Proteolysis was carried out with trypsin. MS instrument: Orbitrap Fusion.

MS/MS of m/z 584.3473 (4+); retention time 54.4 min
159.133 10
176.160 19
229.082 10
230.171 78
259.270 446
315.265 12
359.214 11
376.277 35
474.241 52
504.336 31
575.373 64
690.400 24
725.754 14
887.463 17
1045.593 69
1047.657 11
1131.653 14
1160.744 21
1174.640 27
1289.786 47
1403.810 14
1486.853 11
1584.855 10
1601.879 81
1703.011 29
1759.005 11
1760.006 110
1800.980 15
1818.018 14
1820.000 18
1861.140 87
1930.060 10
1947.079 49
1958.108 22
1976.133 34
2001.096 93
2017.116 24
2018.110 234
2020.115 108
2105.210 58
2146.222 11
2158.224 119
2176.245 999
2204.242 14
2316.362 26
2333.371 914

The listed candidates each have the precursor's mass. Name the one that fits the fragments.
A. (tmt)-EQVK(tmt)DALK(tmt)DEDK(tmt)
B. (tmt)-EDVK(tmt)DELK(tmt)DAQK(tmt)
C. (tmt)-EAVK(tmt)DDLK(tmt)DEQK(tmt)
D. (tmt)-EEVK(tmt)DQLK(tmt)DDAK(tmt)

Pick B, (tmt)-EDVK(tmt)DELK(tmt)DAQK(tmt). Matched b and y ions by option: 3 for A, 13 for B, 4 for C and 3 for D.

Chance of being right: 99%
Peaks accounted for: b_9 (1760.01); y_10 (1861.14); intact tag (230.17); b_5 (1045.59); y_3 (575.37); b_2 (474.24); y_7 (1289.79); y_1 (376.28); y_2 (504.34); b_6 (1174.64); y_4 (690.40); y_6 (1160.74); y_5 (1047.66); b_1 (359.21)